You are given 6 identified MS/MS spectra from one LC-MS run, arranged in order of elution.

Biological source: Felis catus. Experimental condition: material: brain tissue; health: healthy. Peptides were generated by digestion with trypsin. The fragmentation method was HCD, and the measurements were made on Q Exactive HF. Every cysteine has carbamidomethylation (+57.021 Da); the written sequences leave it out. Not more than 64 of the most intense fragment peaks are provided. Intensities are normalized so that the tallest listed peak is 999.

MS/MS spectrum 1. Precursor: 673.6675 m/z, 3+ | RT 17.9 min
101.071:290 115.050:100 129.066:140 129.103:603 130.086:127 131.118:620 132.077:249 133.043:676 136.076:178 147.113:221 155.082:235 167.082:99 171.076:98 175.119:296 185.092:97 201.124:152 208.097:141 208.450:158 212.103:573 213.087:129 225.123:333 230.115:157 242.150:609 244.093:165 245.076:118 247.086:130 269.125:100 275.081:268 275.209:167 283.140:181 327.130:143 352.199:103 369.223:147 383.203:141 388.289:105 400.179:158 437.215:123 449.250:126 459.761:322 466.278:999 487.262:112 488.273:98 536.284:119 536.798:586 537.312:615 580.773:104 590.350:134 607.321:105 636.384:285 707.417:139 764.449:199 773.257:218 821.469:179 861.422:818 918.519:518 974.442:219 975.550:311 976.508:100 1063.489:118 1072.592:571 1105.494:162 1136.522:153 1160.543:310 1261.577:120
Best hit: IQSTQTVTPNDEDSDIKK
How sure: very likely
Explained intensity: 20% | Taxon: Felis catus | Residues whose order the peaks leave open: I1-Q2, S3-V7, N10-D13, S14-D15
Fragment annotation: 101.07: Imm-Q | 129.10: y1-H2O+ | 130.09: y1-NH3+ | 147.11: y1+ | 225.12: b2-NH3+ | 242.15: b2+ | 275.21: y2+ | 388.29: y3+ | 580.77: y10++ | 590.35: y5+ | 1063.49: y9+ | 1160.54: y10+ | 1261.58: y11+
Another precursor seems to contribute: GGCPGPGGAVAPPPR (2+), giving 115.05: b2+ | 175.12: y1+ | 275.08: b3+ | 369.22: y3+ | 466.28: y4+ | 537.31: y5+ | 636.38: y6+ | 707.42: y7+ | 918.52: y10+ | 1072.59: y12+

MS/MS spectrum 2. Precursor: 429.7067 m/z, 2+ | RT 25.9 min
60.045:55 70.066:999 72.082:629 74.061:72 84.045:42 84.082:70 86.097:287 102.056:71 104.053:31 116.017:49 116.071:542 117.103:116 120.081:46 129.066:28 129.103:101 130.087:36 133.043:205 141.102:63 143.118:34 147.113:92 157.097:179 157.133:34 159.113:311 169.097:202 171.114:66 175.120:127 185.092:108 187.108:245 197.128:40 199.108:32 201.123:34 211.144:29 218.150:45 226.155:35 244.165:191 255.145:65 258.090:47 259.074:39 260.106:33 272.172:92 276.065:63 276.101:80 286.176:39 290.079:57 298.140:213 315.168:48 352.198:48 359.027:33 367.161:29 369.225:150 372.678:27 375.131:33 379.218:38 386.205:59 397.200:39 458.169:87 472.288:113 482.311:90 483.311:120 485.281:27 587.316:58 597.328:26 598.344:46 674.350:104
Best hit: SVVPAECP
How sure: very likely
Explained intensity: 54% | Residues whose order the peaks leave open: S1-V2, P4-E6
Fragment annotation: 60.05: a1+ | 70.07: Imm-P | 72.08: Imm-V | 84.05: Imm-E-H2O | 102.06: Imm-E | 116.07: y1+ | 133.04: Imm-C(cam) | 159.11: a2+ | 169.10: b2-H2O+ | 187.11: b2+ | 197.13: internal-VP | 258.09: y2-H2O+ | 276.10: y2+ | 286.18: b3+ | 290.08: internal-EC | 298.14: internal-PAE | 458.17: y4-H2O+

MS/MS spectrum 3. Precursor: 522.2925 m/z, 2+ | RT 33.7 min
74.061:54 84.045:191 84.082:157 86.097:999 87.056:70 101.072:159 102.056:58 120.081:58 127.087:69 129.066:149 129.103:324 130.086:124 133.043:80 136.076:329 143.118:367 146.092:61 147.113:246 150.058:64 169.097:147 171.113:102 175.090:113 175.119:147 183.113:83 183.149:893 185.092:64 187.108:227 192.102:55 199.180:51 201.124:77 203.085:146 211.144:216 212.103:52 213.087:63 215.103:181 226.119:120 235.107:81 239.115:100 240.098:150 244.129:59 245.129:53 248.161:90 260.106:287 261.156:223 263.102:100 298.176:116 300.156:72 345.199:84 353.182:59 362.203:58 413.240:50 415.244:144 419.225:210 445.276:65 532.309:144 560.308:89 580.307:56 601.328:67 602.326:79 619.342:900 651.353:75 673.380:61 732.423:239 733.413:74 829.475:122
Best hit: VDPISLGNTK
How sure: near certain
Explained intensity: 44% | Taxon: Felis catus | Residues whose order the peaks leave open: V1-D2
Fragment annotation: 74.06: Imm-T | 84.08: Imm-K-NH3 | 86.10: Imm-L/I | 87.06: Imm-N | 129.10: y1-H2O+ | 130.09: y1-NH3+ | 147.11: y1+ | 187.11: a2+ | 215.10: b2+ | 248.16: y2+ | 298.18: internal-PIS | 362.20: y3+ | 415.24: y8++ | 419.23: y4+ | 532.31: y5+ | 601.33: y6-H2O+ | 619.34: y6+ | 732.42: y7+ | 829.48: y8+

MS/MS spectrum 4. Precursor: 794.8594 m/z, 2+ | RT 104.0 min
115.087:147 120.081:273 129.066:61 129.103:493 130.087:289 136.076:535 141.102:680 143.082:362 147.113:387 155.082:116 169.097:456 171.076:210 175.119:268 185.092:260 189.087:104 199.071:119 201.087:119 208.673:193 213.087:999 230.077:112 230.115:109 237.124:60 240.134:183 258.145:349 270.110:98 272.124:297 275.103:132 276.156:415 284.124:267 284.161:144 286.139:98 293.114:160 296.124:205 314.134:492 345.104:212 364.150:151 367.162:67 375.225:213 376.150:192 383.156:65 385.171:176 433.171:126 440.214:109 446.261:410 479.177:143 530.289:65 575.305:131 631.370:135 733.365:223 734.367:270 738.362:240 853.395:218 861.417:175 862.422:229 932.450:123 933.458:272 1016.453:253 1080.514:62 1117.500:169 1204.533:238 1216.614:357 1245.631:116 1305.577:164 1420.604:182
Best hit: APDTSTYDYEAVEK
How sure: near certain
Explained intensity: 50% | Taxon: Felis catus | Residues whose order the peaks leave open: A1-P2
Fragment annotation: 129.10: y1-H2O+ | 130.09: y1-NH3+ | 136.08: Imm-Y | 141.10: a2+ | 147.11: y1+ | 169.10: b2+ | 258.15: y2-H2O+ | 276.16: y2+ | 284.12: b3+ | 296.12: internal-PDT-H2O | 314.13: internal-PDT | 364.15: internal-YEA | 367.16: b4-H2O+ | 375.23: y3+ | 385.17: b4+ | 446.26: y4+ | 479.18: internal-DYEA | 575.31: y5+ | 738.36: y6+ | 853.40: y7+ | 1016.45: y8+ | 1117.50: y9+ | 1204.53: y10+ | 1305.58: y11+ | 1420.60: y12+

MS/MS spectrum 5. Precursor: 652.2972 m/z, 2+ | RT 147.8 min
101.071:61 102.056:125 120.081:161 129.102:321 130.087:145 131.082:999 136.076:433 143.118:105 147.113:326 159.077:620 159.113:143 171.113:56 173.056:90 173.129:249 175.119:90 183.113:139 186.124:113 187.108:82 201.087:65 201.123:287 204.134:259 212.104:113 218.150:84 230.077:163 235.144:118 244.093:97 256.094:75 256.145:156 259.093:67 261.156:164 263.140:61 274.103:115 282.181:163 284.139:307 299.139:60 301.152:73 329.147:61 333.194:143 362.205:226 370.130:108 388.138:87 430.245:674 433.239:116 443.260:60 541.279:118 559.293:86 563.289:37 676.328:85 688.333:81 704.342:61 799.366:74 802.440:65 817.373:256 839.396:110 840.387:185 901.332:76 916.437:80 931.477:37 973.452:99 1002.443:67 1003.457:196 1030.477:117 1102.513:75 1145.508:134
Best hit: SADGGVEEEPWK
How sure: near certain
Explained intensity: 56% | Taxon: Felis catus | Residues whose order the peaks leave open: S1-A2
Fragment annotation: 102.06: Imm-E | 129.10: y1-H2O+ | 130.09: y1-NH3+ | 131.08: a2+ | 147.11: y1+ | 159.08: b2+ | 173.06: internal-DG | 230.08: internal-DGG | 244.09: internal-ADG | 256.09: b3-H2O+ | 256.15: internal-PW-CO | 259.09: internal-EE | 274.10: b3+ | 284.14: internal-PW | 329.15: internal-DGGV | 333.19: y2+ | 370.13: b5-H2O+ | 388.14: internal-EEE | 430.25: y3+ | 541.28: y4-H2O+ | 559.29: y4+ | 688.33: y5+ | 799.37: y6-H2O+ | 817.37: y6+ | 916.44: y7+ | 973.45: y8+ | 1030.48: y9+ | 1145.51: y10+
Another precursor seems to contribute: ISVYYNEATGGK (2+), giving 201.12: b2+ | 204.13: y2+ | 261.16: y3+ | 362.21: y4+ | 433.24: y5+ | 676.33: y7+ | 839.40: y8+

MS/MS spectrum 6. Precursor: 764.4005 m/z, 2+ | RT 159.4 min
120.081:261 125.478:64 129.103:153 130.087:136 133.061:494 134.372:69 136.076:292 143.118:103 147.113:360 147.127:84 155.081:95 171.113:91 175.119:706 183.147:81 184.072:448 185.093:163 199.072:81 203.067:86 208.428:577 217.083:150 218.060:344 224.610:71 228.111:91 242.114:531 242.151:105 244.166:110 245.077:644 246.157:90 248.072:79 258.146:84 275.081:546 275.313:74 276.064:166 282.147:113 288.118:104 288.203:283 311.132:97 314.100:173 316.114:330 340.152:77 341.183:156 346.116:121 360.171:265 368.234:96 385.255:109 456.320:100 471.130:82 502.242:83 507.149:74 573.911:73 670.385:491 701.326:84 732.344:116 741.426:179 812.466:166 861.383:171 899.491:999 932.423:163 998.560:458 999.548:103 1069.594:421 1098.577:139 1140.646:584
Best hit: GCGIAAVSAAPSTPLR
How sure: near certain
Explained intensity: 40% | Taxon: Felis catus | Residues whose order the peaks leave open: G1-C2, P11-T13
Fragment annotation: 175.12: y1+ | 218.06: b2+ | 242.15: internal-GIA | 258.15: internal-AVS | 275.08: b3+ | 288.20: y2+ | 368.23: y3-NH3+ | 385.26: y3+ | 670.39: y6+ | 741.43: y7+ | 812.47: y8+ | 899.49: y9+ | 998.56: y10+ | 1069.59: y11+ | 1140.65: y12+